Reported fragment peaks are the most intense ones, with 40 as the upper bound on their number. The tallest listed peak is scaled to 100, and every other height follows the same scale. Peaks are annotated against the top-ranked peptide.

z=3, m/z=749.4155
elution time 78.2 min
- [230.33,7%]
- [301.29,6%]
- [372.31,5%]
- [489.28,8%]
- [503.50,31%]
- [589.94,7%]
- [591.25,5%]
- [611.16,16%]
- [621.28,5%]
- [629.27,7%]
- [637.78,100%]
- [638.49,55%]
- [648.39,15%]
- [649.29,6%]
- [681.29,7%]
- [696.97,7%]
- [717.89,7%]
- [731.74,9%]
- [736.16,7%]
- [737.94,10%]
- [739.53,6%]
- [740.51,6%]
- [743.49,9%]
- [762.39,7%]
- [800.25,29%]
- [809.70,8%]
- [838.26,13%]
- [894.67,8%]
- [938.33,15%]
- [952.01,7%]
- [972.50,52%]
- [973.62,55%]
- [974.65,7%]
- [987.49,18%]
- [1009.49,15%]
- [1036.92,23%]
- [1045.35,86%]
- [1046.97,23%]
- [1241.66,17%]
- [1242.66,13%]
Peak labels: y5^2 230.33; y7 629.27; y10 972.50; y13 1241.66; y13^2 621.28; y14^2 800.25; y16^2 938.33; y17^2 973.62; b1 301.29; b2 372.31; b4 648.39; b5^2 503.50; b8^2 637.78; b9^2 681.29; b11^2 809.70; b12^2 838.26; b13^2 894.67; b15^2 952.01; b17^2 1036.92; y8-H2O 739.53; b16^2 or b5-H2O 987.49; parent-H2O^3 743.49; b4 13C 649.29; y13 13C 1242.66
Match: (+229.16)-AAFEK(+229.16)PGDSQQGLGGAVR (prob. 99%)
Modified residues: a TMT 6/10/11-plex tag on the N-terminus and a TMT 6/10/11-plex tag on K5 | Mass error: +1.2 ppm | Explained intensity: 63% | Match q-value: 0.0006 | Protein: TmcB/TmcC TPR repeats domain-containing protein (PAPYR_5647, A0ABQ8UHF3) | Taxon: Paratrimastix pyriformis | Residues the ladder does not order: F3-E4, P6-D8, A16-V17

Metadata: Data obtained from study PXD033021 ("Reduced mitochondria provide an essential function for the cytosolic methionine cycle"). Species: Paratrimastix pyriformis. The sample: material: cells; tmt channels: differential centrifugation subcellular fractions (LOPIT). Peptides were produced with trypsin as the protease. Instrument: Orbitrap Fusion (fragmentation by CID). Fragment tolerance: 0.5 m/z.